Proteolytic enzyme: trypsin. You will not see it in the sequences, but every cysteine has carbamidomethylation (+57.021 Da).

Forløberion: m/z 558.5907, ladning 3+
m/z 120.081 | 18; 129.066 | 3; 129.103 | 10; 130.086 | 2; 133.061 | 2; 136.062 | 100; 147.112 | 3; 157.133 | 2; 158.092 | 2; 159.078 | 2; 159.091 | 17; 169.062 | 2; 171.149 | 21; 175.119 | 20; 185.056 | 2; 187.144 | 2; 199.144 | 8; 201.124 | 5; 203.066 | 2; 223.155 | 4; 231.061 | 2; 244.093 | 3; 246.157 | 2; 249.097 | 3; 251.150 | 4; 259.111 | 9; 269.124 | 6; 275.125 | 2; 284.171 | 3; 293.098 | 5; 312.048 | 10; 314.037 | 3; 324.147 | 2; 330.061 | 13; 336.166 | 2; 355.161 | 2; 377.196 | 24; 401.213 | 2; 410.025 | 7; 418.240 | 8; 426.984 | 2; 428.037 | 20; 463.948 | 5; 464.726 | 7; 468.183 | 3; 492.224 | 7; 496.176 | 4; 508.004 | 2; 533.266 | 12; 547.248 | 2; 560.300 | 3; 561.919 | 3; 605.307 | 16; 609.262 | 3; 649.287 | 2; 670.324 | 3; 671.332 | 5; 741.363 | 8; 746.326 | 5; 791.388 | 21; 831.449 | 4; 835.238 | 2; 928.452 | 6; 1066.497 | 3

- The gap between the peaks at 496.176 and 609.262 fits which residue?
  The gap is 113.086, which matches leucine or isoleucine (L/I), residue mass 113.084.

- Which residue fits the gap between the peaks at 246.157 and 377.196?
  A gap of 131.039 fits methionine (M), residue mass 131.040.

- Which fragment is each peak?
  - y1 +R, 175.119
- y2 +A, 246.157
- y3 +M, 377.196
- y4 +D, 492.224
- y5 +L, 605.307
- y6 +W, 791.388
- y7 +H, 928.452
- y7^2, 464.726
- b2 +DD, 231.061
- b4 +QH, 496.176
- b5 +L, 609.262
- b6 +H, 746.326
- b10^2, 649.287
- y1-NH3, 158.092
- a2, 203.066
- a4, 468.183
- Imm-W, 159.091

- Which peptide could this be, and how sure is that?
  DDQHLHHWLDMAR (near certain, 99%)

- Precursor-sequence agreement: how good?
  The error is -1.5 ppm, given a calculated m/z of 558.5916.